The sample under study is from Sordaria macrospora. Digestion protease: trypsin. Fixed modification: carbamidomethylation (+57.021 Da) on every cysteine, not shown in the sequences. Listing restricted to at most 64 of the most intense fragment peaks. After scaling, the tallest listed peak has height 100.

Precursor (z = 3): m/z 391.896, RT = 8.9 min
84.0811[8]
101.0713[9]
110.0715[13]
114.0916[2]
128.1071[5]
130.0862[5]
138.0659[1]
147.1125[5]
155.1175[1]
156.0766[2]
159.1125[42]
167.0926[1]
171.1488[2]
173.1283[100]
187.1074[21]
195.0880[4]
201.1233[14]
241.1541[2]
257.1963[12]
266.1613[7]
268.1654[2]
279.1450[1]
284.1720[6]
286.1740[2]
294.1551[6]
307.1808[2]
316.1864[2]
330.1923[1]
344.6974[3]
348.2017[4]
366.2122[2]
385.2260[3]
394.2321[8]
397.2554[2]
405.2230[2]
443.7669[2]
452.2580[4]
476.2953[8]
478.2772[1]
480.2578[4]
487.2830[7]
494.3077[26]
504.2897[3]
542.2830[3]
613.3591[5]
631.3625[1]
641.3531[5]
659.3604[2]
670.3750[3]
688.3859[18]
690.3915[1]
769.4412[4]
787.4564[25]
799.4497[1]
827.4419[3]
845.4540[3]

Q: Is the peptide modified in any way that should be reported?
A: No, there is none to report.

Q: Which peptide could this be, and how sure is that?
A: TVSVVGHPLHK
Estimated confidence: 0.99

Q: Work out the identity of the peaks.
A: 84.0811 [imm. K-NH3] | 110.0715 [imm. H] | 130.0862 [y1-NH3+] | 147.1125 [y1+] | 159.1125 [int(VS-CO)] | 167.0926 [int(GH-CO)] | 173.1283 [a2+] | 187.1074 [int(VS)] | 195.0880 [int(GH)] | 201.1233 [b2+] | 266.1613 [y2-H2O+] | 268.1654 [int(VSV-H2O)] | 284.1720 [y2+] | 286.1740 [int(VSV)] | 294.1551 [int(VGH)] | 316.1864 [y5++] | 344.6974 [y6++] | 348.2017 [int(HPL)] | 394.2321 [y7++] | 397.2554 [y3+] | 405.2230 [int(GHPL)] | 443.7669 [y8++] | 476.2953 [y4-H2O+] | 478.2772 [y9-H2O++] | 487.2830 [y9++] | 494.3077 [y4+] | 631.3625 [y5+] | 688.3859 [y6+] | 787.4564 [y7+]

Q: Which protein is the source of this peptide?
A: Helicase-like protein (SMACR_05247, A0A8S8ZWK9), residues 734 to 744.